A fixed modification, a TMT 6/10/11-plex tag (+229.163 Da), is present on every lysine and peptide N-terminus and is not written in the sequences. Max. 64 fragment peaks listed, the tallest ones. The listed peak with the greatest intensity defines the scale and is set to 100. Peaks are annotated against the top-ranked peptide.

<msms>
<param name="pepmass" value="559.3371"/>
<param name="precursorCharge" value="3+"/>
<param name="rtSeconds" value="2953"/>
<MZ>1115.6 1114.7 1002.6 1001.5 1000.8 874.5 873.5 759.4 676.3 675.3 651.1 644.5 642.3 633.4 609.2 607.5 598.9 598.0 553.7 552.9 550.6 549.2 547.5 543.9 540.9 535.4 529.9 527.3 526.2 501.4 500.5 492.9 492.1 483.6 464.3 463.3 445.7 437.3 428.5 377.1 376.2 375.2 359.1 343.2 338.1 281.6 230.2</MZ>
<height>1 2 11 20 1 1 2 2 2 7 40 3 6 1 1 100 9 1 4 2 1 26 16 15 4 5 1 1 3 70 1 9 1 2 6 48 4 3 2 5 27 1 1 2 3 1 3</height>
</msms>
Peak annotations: 607.5 [b(9)++]; 501.4 [b(7)++]; 463.3 [y(2)+]; 651.1 [b(10)++]; 376.2 [y(1)+]; 549.2 [b(8)-H2O++ or b(8)-NH3++]; 1001.5 [b(7)+]; 1002.6 [b(7)+ 13C]; 675.3 [y(4)+]; 464.3 [y(2)+ 13C]; 377.1 [y(1)+ 13C]; 338.1 [y(4)++]; 644.5 [b(4)+]; 437.3 [b(6)++]; 873.5 [b(6)+]; 1114.7 [b(8)+]; 759.4 [b(5)+]; 676.3 [y(4)+ 13C]; 343.2 [b(1)+]; 874.5 [b(6)+ 13C]; 1115.6 [b(8)+ 13C]
Top candidate: LSLTDNQIVSK
Assignment confidence: 99%
Mods: only the fixed ones | Chemical formula: C68[13C]8H132N16[15N]2O23 | Explained intensity: 79% | Cleavages seen: 8 of 10 | Protein: Lysine-specific demethylase 3A (KDM3A, Q9Y4C1) | Protein's organism: Homo sapiens | Precursor neutral mass: 1674.989 Da | Residues whose order the peaks leave open: S2-T4

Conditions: The sample originates from Homo sapiens. Experimental condition: material: nuclear lysate; extract: streptavidin enrichment of biotin-tagged chromatin proteins. Proteolysis: trypsin. The fragmentation method was CID, and the measurements were made on LTQ Orbitrap. Fragment masses are of low resolution, good to about 0.5 m/z.